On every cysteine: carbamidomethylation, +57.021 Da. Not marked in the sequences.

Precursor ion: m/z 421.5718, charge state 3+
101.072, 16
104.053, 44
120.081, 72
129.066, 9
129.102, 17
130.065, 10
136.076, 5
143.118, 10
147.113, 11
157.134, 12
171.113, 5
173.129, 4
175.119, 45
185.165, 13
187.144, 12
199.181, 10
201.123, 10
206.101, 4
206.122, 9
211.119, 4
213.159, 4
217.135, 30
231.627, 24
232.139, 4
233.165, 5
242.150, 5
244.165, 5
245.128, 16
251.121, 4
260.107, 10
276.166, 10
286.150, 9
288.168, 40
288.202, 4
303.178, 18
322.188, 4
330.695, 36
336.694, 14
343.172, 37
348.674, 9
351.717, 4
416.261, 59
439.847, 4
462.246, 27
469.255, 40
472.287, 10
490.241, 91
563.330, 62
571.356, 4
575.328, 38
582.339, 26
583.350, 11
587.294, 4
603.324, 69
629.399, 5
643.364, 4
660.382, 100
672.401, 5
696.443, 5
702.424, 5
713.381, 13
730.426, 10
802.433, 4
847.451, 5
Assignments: 175.119 [y1] | 303.178 [y2] | 416.261 [y3] | 563.330 [y4] | 660.382 [y5] | 330.695 [y5^2+] | 343.172 [b3] | 490.241 [b4] | 603.324 [b5] | 847.451 [b7] | 286.150 [y2-NH3] | 211.119 [b2-NH3] | 462.246 [a4] | 575.328 [a5] | 217.135 [int. PF-CO] | 242.150 [int. LQ] | 245.128 [int. PF] | 101.072 [immonium Q] | 120.081 [immonium F]
Possible peptides:
1) ARDFLPFLQR (0.99)
Molecular formula: C59H91N17O14
Backbone bonds with an ion: 7 of 9
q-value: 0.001
Residues the ladder does not order: A1-D3

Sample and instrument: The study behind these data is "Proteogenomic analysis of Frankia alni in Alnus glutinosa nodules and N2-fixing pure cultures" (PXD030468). Recorded for this sample: organism: Frankia alni; strain: ACN14a. Protein digestion was performed with trypsin. The mass spectrometer used for acquisition was Q Exactive HF.